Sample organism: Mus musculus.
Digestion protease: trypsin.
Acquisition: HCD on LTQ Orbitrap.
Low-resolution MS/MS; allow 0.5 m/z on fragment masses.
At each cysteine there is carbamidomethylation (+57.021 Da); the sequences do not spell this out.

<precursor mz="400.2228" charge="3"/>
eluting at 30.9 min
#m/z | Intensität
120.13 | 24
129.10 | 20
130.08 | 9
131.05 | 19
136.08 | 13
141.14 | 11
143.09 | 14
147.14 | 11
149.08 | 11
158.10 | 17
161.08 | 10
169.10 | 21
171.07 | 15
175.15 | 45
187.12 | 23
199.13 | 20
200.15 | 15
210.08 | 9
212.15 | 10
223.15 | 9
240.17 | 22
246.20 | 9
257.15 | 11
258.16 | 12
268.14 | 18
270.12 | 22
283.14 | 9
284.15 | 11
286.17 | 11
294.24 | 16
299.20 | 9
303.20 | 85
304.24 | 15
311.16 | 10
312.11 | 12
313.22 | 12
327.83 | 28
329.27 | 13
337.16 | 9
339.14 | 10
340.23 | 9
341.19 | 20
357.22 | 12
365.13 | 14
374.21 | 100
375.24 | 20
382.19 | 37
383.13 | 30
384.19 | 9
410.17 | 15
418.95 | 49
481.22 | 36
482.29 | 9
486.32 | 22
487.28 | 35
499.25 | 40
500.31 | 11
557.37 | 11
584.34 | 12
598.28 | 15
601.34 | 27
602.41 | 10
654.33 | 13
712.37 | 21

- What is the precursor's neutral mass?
  1197.647 Da, which is the difference m/z − 1.00728 multiplied by 3.

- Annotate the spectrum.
  y1 175.15
y2 246.20
y3 303.20
y4 374.21
y5 487.28
y6 601.34
b2 199.13
b3 270.12
b4 341.19
b6 499.25
b7 598.28
b8 712.37
y1-NH3 158.10
y3-NH3 286.17
b5-H2O 410.17
b6-H2O 481.22
y4 13C 375.24
b6-H2O 13C 482.29
b6 13C 500.31
y6 13C 602.41

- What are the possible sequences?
  TPAASAVNLAGAR (firm, 99%)